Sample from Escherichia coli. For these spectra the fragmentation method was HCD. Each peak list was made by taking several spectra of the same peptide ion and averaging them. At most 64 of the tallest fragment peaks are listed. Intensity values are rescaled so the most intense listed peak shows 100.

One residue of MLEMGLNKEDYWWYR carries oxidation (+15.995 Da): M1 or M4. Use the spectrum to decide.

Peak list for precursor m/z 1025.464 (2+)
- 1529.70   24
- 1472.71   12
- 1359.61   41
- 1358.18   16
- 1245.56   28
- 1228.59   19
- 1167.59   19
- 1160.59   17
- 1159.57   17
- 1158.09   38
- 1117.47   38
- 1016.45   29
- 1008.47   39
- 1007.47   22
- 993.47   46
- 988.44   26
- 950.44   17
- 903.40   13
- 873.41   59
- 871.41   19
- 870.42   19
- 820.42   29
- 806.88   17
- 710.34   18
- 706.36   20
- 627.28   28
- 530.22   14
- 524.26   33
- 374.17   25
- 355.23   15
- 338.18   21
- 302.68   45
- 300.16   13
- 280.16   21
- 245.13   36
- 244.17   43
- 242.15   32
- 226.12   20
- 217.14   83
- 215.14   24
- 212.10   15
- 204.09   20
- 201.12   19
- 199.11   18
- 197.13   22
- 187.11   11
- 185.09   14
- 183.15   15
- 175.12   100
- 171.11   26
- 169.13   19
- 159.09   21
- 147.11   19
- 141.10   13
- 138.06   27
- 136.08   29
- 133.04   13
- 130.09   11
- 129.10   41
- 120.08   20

Evidence: b2 at 245.13, b3 at 374.17 and y13(2+) at 903.40. Fits M4. Does not fit M1. The modification sits at M4, so the peptide is MLEM[Oxidation]GLNKEDYWWYR.

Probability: 99%
Ion assignments: 175.12 (y1); 217.14 (a2); 873.41 (y5); 993.47 (precursor-CH4SO(2+)); 1359.61 (y9); 1117.47 (y7); 245.13 (b2); 524.26 (y3); 136.08 (immonium Y); 1016.45 (precursor-H2O(2+)); 1245.56 (y8); 988.44 (y6); 171.11 (int GL); 374.17 (b3); 1529.70 (y11); 338.18 (y2); 159.09 (immonium W); 871.41 (y13-CH4SO(2+)); 710.34 (y4); 903.40 (y13(2+)); 1472.71 (y10)